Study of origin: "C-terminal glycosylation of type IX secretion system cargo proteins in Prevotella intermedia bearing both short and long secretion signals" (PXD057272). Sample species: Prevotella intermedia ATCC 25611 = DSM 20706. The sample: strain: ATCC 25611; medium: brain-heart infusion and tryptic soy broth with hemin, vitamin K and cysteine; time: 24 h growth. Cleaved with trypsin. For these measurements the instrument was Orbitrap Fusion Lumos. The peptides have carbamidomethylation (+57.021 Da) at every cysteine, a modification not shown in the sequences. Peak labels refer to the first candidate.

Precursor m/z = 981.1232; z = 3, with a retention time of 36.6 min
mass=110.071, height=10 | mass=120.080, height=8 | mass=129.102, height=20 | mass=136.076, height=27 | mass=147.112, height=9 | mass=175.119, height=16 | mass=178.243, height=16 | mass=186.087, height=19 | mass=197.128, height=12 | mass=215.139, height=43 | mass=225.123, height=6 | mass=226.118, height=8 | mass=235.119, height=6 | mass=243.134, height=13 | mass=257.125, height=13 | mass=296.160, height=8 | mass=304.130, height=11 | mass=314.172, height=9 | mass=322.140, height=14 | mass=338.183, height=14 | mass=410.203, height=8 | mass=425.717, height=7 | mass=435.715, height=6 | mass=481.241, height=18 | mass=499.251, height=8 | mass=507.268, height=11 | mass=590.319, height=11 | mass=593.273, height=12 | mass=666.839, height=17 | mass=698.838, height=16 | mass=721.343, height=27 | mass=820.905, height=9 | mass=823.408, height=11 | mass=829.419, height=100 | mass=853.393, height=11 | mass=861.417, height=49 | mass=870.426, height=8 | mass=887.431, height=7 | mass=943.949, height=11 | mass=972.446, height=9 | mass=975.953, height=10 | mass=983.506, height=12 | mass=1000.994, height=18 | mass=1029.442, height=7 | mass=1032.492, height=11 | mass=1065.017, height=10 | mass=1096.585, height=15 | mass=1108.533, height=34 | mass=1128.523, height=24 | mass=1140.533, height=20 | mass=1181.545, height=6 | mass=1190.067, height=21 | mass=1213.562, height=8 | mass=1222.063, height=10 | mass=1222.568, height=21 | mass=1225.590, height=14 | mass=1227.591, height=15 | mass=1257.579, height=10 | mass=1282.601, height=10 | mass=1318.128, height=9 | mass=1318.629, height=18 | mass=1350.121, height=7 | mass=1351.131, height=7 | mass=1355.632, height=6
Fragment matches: 175.12 y1; 698.84 y10++; 861.42 y13++; 975.95 y15++; 1032.49 y16++; 1140.53 y18++; 1222.06 y19++; 1257.58 y20++; 1350.12 y22++; 243.13 b2; 314.17 b3; 499.25 b5; 666.84 y10-CH4SO++; 829.42 y13-CH4SO++; 943.95 y15-CH4SO++; 1108.53 y18-CH4SO++; 1190.07 y19-CH4SO++; 1225.59 y20-CH4SO++; 1318.13 y22-CH4SO++; 225.12 b2-H2O; 296.16 b3-H2O; 410.20 b4-H2O; 481.24 b5-H2O; 215.14 a2; 257.13 ANA internal; 304.13 AYS-H2O internal; 322.14 AYS internal; 120.08 imm F; 136.08 imm Y; 1222.57 y19++ isotope; 1318.63 y22-CH4SO++ isotope
Candidates:
1. EIANAYSELNDPIDQEERFKEQM[+15.9949]R (0.90)
Modified residues: oxidation on M23 | Molecular formula: C124H193N35O46S | Error: -2.8 ppm | Intensity explained: 60% | Protein match: Lysine--tRNA ligase (lysS, A0A2D3L5L2) | Residues: 420-443